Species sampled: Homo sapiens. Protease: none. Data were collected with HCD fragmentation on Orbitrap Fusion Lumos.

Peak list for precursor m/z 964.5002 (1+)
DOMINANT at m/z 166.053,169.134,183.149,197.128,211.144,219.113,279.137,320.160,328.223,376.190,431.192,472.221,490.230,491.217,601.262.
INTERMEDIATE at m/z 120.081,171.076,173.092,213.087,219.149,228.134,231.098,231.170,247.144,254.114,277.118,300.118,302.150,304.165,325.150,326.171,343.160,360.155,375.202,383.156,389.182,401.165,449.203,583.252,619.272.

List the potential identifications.
FATSTEPVL (prob. 99%)

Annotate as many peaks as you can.
120.081: imm(F), 219.113: b2, 231.170: y2, 320.160: b3, 326.171: internal-EPV, 328.223: y3, 389.182: b4-H2O, 490.230: b5-H2O, 619.272: b6-H2O

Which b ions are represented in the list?
b2 and b3.

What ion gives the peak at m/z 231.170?
The m/z 231.170 peak is y2, meaning the last 2 residues (VL), charge 1+.

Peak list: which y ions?
y2 and y3.

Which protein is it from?
E3 ubiquitin-protein ligase MYCBP2 (MYCBP2, O75592), residues 485 to 493.